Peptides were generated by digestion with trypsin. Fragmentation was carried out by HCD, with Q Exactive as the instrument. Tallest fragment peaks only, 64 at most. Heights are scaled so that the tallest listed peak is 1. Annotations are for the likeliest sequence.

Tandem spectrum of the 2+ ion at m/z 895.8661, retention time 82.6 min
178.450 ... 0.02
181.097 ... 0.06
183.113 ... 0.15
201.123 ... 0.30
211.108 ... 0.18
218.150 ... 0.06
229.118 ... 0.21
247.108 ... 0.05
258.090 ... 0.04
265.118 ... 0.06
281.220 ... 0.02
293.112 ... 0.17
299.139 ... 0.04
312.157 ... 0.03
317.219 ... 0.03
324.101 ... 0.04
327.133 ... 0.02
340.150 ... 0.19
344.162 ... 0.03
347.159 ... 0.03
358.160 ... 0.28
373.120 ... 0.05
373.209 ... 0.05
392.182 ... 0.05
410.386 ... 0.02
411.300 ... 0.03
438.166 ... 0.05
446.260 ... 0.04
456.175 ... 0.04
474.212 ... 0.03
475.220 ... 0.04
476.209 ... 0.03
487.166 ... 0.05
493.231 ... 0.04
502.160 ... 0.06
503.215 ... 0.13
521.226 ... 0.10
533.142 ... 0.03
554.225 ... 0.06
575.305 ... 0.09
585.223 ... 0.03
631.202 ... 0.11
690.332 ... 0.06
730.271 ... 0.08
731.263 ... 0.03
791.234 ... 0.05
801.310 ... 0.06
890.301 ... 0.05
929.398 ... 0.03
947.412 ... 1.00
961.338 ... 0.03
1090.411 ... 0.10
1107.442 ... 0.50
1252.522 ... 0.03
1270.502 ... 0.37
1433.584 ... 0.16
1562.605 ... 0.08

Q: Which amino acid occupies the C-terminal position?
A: Lysine, symbol K.

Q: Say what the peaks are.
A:
m/z 201.123: a2
m/z 211.108: b2-H2O
m/z 218.150: y2
m/z 229.118: b2
m/z 258.090: internal-C[Carbamidomethyl]P
m/z 265.118: internal-EY-CO
m/z 293.112: internal-EY
m/z 299.139: internal-YY-CO
m/z 317.219: y3
m/z 324.101: internal-YC[Carbamidomethyl]
m/z 327.133: internal-YY
m/z 340.150: b3-H2O
m/z 358.160: b3
m/z 373.120: internal-PC[Carbamidomethyl]D
m/z 392.182: internal-VEY
m/z 438.166: internal-EYY-H2O
m/z 446.260: y4
m/z 456.175: internal-EYY
m/z 474.212: y8²⁺
m/z 487.166: internal-YYC[Carbamidomethyl]
m/z 493.231: a4
m/z 502.160: internal-PC[Carbamidomethyl]DE
m/z 503.215: b4-H2O
m/z 521.226: b4
m/z 554.225: y9²⁺
m/z 575.305: y5
m/z 631.202: internal-PC[Carbamidomethyl]DEE
m/z 690.332: y6
m/z 730.271: internal-PC[Carbamidomethyl]DEEV
m/z 929.398: y8-H2O
m/z 947.412: y8
m/z 1090.411: y9-NH3
m/z 1107.442: y9
m/z 1270.502: y10
m/z 1433.584: y11
m/z 1562.605: y12

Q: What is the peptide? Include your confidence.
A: EVEYYC[Carbamidomethyl]PC[Carbamidomethyl]DEEVAK [99%]

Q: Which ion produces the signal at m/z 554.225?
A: You are looking at y9²⁺ at m/z 554.225, which corresponds to the last 9 residues (CPCDEEVAK), charge 2+.

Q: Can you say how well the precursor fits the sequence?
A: Calc. m/z 895.8660, error +0.1 ppm.

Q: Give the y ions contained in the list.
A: y2, y3, y4, y5, y6, y8, y9, y10, y11 and y12.

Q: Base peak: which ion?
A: Ion y8 is the peak at m/z 947.412: the last 8 residues (PCDEEVAK), charge 1+.